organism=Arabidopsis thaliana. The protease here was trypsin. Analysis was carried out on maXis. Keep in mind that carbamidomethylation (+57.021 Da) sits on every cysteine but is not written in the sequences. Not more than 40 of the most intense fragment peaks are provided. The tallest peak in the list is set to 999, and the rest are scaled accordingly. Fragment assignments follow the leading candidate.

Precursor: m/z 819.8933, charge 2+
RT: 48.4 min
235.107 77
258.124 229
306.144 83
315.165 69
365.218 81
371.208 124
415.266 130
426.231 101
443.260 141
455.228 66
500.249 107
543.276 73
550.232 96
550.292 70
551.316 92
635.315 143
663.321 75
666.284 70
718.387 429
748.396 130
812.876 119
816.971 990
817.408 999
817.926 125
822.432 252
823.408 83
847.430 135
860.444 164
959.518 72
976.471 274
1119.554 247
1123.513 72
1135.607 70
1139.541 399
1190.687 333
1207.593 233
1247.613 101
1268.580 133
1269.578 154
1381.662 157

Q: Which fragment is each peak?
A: {"718.387": "y7", "1139.541": "y10", "976.471": "y9", "258.124": "b2", "1381.662": "y12", "1269.578": "y11+i", "847.430": "y8", "1268.580": "y11", "371.208": "b3", "500.249": "b4", "365.218": "y3", "550.292": "y5"}

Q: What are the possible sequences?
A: WAIEYEEPAGQAFK - confident

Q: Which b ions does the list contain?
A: b2, b3 and b4.

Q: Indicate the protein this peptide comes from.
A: DNA (cytosine-5)-methyltransferase 1 (DMT1, P34881), residues 1119 to 1132 (shared; other genes: 4).

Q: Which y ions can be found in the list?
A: y3, y5, y7, y8, y9, y10, y11 and y12.